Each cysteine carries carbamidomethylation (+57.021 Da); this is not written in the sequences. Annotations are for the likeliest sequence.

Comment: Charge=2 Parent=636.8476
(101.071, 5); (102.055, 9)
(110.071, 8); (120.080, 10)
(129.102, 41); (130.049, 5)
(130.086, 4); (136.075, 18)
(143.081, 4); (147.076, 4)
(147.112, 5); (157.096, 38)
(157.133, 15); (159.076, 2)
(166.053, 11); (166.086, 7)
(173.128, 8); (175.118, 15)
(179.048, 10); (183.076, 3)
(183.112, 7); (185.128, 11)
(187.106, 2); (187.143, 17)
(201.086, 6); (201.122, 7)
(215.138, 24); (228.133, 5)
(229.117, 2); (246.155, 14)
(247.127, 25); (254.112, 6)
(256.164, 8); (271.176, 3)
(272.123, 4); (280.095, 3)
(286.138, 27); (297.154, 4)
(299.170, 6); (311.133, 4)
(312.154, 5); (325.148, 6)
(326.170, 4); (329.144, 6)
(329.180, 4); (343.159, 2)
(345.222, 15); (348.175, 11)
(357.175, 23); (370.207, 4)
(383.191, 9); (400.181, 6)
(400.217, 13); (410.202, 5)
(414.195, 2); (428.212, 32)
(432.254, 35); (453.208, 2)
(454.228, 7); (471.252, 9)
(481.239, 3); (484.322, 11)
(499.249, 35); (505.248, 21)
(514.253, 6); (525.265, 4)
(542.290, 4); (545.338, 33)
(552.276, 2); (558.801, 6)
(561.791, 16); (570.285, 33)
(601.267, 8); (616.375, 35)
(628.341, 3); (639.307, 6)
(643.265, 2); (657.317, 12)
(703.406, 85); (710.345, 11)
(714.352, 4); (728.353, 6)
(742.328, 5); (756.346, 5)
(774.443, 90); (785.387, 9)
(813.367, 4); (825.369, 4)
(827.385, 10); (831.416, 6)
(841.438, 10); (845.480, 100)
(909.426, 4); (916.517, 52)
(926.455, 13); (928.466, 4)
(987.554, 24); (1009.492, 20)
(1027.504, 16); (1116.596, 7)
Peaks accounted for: y1 +R = 175.118, y2 +A = 246.155, y3 +V = 345.222, y4 +S = 432.254, y5 +I = 545.338, y6 +A = 616.375, y7 +S = 703.406, y8 +A = 774.443, y9 +A = 845.480, y10 +A = 916.517, y11 +A = 987.554, y12 +E = 1116.596, y12 2+ = 558.801, b2 +GV = 157.096, b3 +E = 286.138, b4 +A = 357.175, b5 +A = 428.212, b6 +A = 499.249, b7 +A = 570.285, b8 +S = 657.317, b9 +A = 728.353, b10 +I = 841.438, b11 +S = 928.466, b5-H2O = 410.202, b6-H2O = 481.239, b7-H2O = 552.276, b8-H2O = 639.307, b9-H2O = 710.345, a2 = 129.102, a4 = 329.180, a5 = 400.217, a6 = 471.252, a7 = 542.290, int(AA) = 143.081, int(AI-CO) = 157.133, int(AS) = 159.076, int(IS-CO) = 173.128, int(EA-H2O) = 183.076, int(IS-H2O) = 183.112, int(AI) = 185.128, int(SV) = 187.106, int(EA) = 201.086, int(IS) = 201.122, int(VE) = 229.117, int(EAA-H2O) = 254.112, int(EAA) = 272.123, int(EAAA) = 343.159, immonium E = 102.055
First choice: GVEAAAASAISVAR
Reliability: high
Not ruled out: none
Modified residues: none; Chemical formula: C53H93N17O19; Calculated monoisotopic mass: 1271.6834 Da; Precursor error: -2.1 ppm; Explained intensity: 69%; Neutral mass: 1271.681 Da; Order not fixed by the main ion series: G1-V2

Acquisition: This sample is of Homo sapiens origin. Conditions of this sample: material: urine. For these spectra the fragmentation method was HCD.